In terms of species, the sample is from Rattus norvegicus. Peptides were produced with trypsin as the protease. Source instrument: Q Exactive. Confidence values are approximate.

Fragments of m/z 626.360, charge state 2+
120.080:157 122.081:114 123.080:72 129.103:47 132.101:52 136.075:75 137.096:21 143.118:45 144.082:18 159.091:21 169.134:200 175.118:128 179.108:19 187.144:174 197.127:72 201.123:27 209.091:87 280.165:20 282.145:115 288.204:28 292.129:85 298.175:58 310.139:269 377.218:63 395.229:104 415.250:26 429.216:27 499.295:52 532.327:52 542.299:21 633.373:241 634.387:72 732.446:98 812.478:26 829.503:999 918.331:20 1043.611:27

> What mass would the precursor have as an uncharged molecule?
Taking the proton mass 1.00728 off the m/z and then multiplying by 2 gives 1250.705 Da.

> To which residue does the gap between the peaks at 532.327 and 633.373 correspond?
Peak-to-peak difference 101.046; matches threonine (T), residue mass 101.048.

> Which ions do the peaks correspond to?
int. PV-CO = 169.134; y1 = 175.118; int. PV = 197.127; int. VT = 201.123; b2 = 209.091; int. PVT-H2O = 280.165; a3 = 282.145; y2 = 288.204; b3-H2O = 292.129; int. PVT = 298.175; b3 = 310.139; y7 2+ = 415.250; int. PVTM = 429.216; y4 = 532.327; int. PVTML = 542.299; y5 = 633.373; y6 = 732.446; y7-NH3 = 812.478; y7 = 829.503; y9 = 1043.611

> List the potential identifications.
(-17.03)-QPTLPVTMLIR [99%]